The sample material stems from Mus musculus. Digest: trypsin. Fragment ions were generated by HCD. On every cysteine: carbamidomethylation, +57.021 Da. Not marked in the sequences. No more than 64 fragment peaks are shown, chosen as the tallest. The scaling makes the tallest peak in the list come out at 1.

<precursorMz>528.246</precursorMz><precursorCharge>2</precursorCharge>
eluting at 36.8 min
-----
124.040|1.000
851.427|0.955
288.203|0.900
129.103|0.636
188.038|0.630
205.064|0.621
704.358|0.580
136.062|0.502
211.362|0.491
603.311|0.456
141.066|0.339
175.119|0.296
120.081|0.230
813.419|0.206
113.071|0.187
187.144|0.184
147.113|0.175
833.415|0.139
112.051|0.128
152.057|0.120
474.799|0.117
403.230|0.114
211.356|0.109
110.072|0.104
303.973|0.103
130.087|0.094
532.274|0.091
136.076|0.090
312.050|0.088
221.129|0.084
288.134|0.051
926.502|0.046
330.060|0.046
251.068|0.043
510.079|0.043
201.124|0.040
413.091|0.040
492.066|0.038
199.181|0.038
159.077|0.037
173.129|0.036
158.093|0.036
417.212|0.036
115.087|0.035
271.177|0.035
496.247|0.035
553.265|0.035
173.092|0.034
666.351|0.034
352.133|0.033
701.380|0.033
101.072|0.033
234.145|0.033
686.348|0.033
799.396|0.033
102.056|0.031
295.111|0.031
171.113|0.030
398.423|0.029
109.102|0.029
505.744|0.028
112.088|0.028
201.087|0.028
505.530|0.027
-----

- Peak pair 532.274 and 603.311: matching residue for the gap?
  The separation is 71.037, consistent with alanine (A) at residue mass 71.037.

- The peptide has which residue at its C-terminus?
  Arginine (R)

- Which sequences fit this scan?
  GM[+15.9949]FTAEDLR (prob. 99%)

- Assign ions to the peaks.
  immonium E (102.056); immonium R-NH3 (112.088); immonium F (120.081); b2-CH4SO+ (141.066); y1-NH3+ (158.093); int(TA) (173.092); y1+ (175.119); int(AE) (201.087); b2+ (205.064); y2-NH3+ (271.177); b3-CH4SO+ (288.134); y2+ (288.203); int(M[+15.9949]F) (295.111); b3+ (352.133); y3+ (403.230); y7-H2O++ (417.212); p-CH4SO++ (496.247); y4+ (532.274); y5+ (603.311); y6-H2O+ (686.348); y6+ (704.358); y7-H2O+ (833.415); y7+ (851.427)

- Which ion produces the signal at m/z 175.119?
  m/z 175.119 is due to y1+, that is, the last residue (R), charge 1+.

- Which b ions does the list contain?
  b2 and b3.